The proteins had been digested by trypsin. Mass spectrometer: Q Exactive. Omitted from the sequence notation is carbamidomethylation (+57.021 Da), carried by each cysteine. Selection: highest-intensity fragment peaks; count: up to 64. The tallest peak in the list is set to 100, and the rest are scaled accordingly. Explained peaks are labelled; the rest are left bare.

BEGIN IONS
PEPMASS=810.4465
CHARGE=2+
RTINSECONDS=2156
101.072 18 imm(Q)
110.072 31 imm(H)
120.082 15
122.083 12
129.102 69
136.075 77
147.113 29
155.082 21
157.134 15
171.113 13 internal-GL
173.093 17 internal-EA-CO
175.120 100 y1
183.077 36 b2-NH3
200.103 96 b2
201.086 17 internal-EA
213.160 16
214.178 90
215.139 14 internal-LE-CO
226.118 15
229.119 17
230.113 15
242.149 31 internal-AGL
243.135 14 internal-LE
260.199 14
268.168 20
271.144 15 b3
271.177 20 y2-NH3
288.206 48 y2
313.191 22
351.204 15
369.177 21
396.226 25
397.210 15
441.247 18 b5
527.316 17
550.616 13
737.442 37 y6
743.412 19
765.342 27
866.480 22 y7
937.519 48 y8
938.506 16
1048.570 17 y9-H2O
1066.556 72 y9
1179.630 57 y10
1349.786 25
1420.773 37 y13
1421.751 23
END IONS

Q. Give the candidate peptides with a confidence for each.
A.
1. AQAGLLEAEHQAIIR, 99%

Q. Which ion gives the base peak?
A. The signal at m/z 175.120 corresponds to y1, namely the last residue (R), charge 1+.

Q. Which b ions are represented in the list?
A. b2, b3 and b5.

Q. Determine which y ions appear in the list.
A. y1, y2, y6, y7, y8, y9, y10 and y13.